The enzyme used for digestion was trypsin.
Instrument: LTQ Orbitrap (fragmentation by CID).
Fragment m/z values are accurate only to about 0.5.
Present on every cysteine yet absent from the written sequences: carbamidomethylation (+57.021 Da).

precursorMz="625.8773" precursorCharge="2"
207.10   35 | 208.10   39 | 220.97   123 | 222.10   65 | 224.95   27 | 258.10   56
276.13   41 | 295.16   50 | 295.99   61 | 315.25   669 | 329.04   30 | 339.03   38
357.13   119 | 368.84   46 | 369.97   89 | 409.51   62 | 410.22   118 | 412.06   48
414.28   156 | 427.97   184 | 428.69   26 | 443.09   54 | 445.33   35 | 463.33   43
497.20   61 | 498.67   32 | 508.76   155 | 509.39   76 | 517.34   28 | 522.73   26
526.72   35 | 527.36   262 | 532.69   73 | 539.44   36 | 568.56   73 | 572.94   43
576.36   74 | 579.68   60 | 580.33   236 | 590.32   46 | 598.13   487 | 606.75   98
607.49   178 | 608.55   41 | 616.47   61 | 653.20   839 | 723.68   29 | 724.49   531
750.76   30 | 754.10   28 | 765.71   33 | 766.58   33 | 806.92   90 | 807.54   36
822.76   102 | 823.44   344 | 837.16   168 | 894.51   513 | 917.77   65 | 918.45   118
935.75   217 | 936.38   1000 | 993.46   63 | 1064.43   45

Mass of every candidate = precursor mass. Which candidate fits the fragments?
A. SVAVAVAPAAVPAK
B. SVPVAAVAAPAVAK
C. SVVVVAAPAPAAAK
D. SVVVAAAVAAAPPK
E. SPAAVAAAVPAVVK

Which one? A, SVAVAVAPAAVPAK.

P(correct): 0.99
Marked peaks: 258.10 = b3, 315.25 = y3, 339.03 = b4-H2O, 357.13 = b4, 410.22 = b5-H2O, 414.28 = y4, 427.97 = b5, 527.36 = b6, 580.33 = b7-H2O, 598.13 = b7, 653.20 = y7, 724.49 = y8, 823.44 = y9, 894.51 = y10, 918.45 = b11-H2O, 936.38 = b11, 993.46 = y11